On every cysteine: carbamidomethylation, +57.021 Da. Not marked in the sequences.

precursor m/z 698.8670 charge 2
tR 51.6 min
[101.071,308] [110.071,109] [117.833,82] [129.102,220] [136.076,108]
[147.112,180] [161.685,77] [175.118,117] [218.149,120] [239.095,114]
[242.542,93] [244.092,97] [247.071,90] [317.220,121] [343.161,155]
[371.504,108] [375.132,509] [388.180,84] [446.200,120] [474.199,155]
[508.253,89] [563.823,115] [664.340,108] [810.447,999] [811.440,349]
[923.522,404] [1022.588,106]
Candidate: MDQVLPSSHVGVK (fairly confident, 90%)
Calculated mass: 1395.7180 Da
Intensity explained: 65%
From protein: Aspartate phosphatase response regulator (BATR1942_07265, A0ABN3ZCC1)
Position in protein: 1-13
Stretches of unproven order: M1-D2, P6-V12
Fragment ions:
y8 810.447
b3 375.132
y9 923.522
Imm-Q 101.071
y1-18 129.102
y1 147.112
DQV internal 343.161
b4 474.199
Imm-H 110.071
y10 1022.588
DQ internal 244.092
b2 247.071

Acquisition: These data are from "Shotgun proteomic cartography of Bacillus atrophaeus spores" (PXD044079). The sample under study is from Bacillus atrophaeus ATCC 9372. Recorded for this sample: strain: ATCC 9372; material: spores; extract: SDS-PAGE single band, trypsin digest. The digesting enzyme was trypsin. Acquisition instrument: Q Exactive HF.